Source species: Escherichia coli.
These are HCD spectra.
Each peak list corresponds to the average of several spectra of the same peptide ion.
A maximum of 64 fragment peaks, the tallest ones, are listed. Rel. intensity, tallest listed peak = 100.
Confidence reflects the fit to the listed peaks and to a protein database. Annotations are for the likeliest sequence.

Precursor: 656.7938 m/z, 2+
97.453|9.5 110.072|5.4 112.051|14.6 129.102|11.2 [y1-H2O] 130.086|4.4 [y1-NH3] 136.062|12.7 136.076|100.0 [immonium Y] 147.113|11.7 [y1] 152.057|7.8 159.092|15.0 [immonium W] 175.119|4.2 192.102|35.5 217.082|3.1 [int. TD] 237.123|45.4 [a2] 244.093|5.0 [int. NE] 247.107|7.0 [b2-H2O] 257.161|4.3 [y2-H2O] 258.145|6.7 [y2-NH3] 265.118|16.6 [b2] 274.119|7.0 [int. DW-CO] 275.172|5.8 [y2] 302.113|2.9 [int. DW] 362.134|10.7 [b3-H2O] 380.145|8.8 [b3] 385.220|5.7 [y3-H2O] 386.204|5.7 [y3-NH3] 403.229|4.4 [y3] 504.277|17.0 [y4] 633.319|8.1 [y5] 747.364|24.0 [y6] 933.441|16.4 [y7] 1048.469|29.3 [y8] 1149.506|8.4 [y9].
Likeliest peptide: YTDWNETQQK (prob. 99%)
Mods: none
Intensity explained: 81%
Cleavages seen: 9 of 9
Protein: Glycerophosphodiester phosphodiesterase, periplasmic (glpQ, P09394)
Position in protein: 238-247